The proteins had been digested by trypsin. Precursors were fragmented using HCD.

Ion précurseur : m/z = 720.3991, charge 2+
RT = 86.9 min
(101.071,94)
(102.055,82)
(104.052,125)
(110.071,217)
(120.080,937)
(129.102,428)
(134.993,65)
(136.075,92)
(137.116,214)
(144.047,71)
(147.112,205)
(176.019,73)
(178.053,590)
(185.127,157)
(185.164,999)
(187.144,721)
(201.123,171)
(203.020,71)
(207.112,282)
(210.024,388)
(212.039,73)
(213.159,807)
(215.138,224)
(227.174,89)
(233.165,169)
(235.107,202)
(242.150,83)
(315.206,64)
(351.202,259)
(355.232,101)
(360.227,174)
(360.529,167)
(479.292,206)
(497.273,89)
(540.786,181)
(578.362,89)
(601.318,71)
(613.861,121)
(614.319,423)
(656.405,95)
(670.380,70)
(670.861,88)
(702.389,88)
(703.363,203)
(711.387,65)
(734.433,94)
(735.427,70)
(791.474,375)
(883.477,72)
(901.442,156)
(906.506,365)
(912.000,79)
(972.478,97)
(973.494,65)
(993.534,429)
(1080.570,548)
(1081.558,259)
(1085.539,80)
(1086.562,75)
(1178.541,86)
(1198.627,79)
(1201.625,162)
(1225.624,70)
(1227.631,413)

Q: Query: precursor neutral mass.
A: From (m/z − 1.00728) × 2 we get 1438.784 Da.

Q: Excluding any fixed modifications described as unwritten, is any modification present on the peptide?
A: Yes. Present: deamidation on N6.

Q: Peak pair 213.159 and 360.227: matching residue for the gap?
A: Gap: 147.068 | Match: phenylalanine (F) | Residue mass: 147.068

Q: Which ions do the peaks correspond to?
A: 147.112 [y1 +K]; 351.202 [y3 +GF]; 479.292 [y4 +K]; 578.362 [y5 +V]; 791.474 [y8 +GGV]; 906.506 [y9 +N(+0.98)]; 993.534 [y10 +S]; 497.273 [y10^2]; 1080.570 [y11 +S]; 540.786 [y11^2]; 1227.631 [y12 +F]; 614.319 [y12^2]; 670.861 [y13^2 +L]; 213.159 [b2 +VL]; 360.227 [b3 +F]; 129.102 [y1-18]; 185.164 [a2]; 711.387 [p-18^2]; 207.112 [FS-28 internal]; 235.107 [FS internal]; 120.080 [immonium F]

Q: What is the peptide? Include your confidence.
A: VLFSSN(+0.98)GGVVKGFK 0.99